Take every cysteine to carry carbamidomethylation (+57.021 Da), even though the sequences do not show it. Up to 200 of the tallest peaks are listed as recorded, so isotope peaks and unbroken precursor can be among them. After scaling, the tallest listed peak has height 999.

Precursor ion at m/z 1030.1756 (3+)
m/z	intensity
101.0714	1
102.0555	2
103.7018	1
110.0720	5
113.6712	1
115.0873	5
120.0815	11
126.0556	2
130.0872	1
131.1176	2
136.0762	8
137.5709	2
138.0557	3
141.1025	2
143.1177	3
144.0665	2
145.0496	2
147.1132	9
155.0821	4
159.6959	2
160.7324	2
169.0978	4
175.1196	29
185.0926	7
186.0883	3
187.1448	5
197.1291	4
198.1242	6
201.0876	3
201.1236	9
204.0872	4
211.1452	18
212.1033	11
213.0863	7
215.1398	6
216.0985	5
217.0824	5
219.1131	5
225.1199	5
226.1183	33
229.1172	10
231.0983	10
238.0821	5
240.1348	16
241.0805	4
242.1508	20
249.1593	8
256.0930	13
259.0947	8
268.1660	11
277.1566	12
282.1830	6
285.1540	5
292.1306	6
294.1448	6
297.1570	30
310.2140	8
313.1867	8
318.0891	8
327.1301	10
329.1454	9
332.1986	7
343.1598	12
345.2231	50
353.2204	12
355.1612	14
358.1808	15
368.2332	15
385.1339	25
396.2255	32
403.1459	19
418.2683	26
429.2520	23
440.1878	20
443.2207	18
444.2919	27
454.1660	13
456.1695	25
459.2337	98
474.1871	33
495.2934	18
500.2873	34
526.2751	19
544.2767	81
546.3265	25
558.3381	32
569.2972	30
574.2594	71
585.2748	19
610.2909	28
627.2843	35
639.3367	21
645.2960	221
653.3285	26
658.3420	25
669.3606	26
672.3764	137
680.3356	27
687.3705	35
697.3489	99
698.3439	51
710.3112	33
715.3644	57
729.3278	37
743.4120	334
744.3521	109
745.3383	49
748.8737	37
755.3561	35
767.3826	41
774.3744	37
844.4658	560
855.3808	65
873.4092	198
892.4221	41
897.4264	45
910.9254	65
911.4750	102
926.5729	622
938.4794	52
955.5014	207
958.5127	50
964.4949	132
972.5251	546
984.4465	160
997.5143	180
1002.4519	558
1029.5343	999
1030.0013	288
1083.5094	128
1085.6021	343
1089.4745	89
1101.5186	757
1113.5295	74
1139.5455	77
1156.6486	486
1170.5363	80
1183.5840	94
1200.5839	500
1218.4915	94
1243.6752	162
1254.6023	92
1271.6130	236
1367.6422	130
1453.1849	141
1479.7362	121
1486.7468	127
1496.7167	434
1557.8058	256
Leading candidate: LQTSGDLPSGTSLSDSEQEALQTANNVAVR
Match confidence: high, 90%
Mods: none | Chemical formula: C126H210N38O52 | Monoisotopic mass: 3087.4956 Da | Precursor error: +3.0 ppm | Precursor neutral mass: 3087.505 Da | Order not fixed by the main ion series: L1-Q2, T3-L7, P8-E19, A28-V29
Matched peaks:
175.12 y1
345.22 y3
444.29 y4
558.34 y5
672.38 y6
743.41 y7
844.47 y8
972.53 y9
1085.60 y10
1156.65 y11
242.15 b2
715.36 b7
955.50 y9-NH3
697.35 b7-H2O
687.37 a7
285.15 int NVA
313.19 int ALQ
329.15 int QEA
343.16 int PSGT
474.19 int SEQE
101.07 immonium Q
102.06 immonium E
Probable co-eluting peptide: AAPLFADQSTEPGLLQTGIK [z=2] - y1 147.11, b3 240.13, b4 353.22, y4 418.27, b5 500.29, y5 546.33, y9 926.57

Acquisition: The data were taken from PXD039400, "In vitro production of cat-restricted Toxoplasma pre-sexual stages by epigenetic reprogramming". Organisms in this study: Homo sapiens and Toxoplasma gondii RH. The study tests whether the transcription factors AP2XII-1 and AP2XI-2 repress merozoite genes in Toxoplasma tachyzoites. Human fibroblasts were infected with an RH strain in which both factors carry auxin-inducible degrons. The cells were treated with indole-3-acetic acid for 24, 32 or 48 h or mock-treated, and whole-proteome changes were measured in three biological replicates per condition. Conditions of this sample: strain: RH AP2XII-1 mAID / AP2XI-2 mAID; material: infected human foreskin fibroblast cells; genotype: AP2XII-1 and AP2XI-2 conditional double knockdown (auxin-inducible degron); treatment: indole-3-acetic acid (AP2 depletion); time: 48 h; medium: DMEM with 10% fetal bovine serum. The peptides come from proteins digested with trypsin. What were the spectra measured on? Q Exactive HF.